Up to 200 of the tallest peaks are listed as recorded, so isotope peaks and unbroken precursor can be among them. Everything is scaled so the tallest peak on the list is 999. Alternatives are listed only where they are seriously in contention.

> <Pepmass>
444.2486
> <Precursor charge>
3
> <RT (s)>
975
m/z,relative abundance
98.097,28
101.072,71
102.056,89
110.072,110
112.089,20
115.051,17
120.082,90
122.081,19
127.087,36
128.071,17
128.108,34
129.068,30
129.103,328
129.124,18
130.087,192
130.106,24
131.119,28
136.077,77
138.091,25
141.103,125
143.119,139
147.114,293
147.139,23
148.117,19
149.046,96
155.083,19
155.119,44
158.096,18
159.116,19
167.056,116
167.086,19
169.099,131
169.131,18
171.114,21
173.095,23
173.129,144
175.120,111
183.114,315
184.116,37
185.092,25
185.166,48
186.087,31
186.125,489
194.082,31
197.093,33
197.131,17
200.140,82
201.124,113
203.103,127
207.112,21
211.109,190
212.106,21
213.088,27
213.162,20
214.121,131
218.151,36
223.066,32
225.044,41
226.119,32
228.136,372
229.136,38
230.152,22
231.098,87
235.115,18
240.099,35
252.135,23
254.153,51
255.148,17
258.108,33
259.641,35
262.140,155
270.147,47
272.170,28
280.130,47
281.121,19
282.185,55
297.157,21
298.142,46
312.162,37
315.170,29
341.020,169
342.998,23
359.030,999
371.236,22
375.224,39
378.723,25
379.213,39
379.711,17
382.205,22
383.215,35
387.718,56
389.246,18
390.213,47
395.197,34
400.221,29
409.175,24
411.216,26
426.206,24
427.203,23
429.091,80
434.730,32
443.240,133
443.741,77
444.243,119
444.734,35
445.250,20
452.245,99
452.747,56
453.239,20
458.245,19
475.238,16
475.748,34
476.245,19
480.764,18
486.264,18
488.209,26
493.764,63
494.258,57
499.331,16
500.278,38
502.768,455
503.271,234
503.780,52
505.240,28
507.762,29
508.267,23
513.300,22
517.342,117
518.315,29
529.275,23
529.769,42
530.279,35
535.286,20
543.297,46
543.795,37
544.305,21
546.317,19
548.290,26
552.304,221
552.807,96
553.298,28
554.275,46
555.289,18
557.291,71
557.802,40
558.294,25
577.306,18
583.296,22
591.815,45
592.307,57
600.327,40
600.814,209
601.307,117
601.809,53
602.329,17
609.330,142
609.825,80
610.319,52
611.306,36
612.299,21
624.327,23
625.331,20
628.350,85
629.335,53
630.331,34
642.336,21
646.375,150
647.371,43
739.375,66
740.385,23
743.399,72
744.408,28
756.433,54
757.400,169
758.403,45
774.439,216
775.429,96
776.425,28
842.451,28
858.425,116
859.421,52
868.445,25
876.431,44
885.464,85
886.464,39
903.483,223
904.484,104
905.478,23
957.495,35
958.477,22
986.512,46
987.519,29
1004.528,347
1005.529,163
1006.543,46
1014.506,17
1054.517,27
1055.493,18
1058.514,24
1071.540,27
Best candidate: LNVTEQEK(me)IDK [highly likely, 85%]
Calculated mass: 1329.7140 Da
Precursor mass error: +7.5 ppm
Share of listed intensity explained: 39%
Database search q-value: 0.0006
Organism: Homo sapiens
Peak assignments: y8^2+ 502.768 | b2 228.136 | y8 1004.528 | y1-H2O 129.103 | y1 147.114 | y8^2+ isotope 503.271 | y7 903.483 | y9^2+ 552.304 | y6 774.439 | y10-NH3^2+ 600.814 | y1-NH3 130.087 | b2-NH3 211.109 | y8 isotope 1005.529 | y2 262.140 | y5 646.375 | y10^2+ 609.330 | y4 517.342 | y7 isotope 904.484 | y7^2+ 452.245 | y9^2+ isotope 552.807 | immonium E 102.056 | y7-H2O 885.464 | a2 200.140 | immonium Q 101.072 | b5 557.291 | y8-H2O^2+ 493.764 | y8-NH3^2+ 494.258 | y6^2+ 387.718 | y7^2+ isotope 452.747 | y6-H2O 756.433 | y8-H2O 986.512 | y9-H2O^2+ 543.297 | y3 375.224 | y7-H2O isotope 886.464 | y6-NH3^2+ 379.213 | y9-H2O^2+ isotope 543.795 | int. NVT 315.170 | y8-H2O isotope 987.519 | int. QEK(me) 400.221 | b5 isotope 558.294 | y6-H2O^2+ 378.723 | y1-H2O isotope 130.106 | int. NVT-H2O 297.157 | y1 isotope 148.117 | y6-NH3^2+ isotope 379.711 | y4-H2O 499.331

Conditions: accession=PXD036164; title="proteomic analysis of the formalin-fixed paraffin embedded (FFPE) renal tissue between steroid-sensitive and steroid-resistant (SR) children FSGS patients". Source organism: Homo sapiens. Experimental condition: material: kidney biopsy, formalin-fixed paraffin-embedded; clinical group: focal segmental glomerulosclerosis (children). The protease used was trypsin. Instrument: Q Exactive HF; fragmentation: HCD.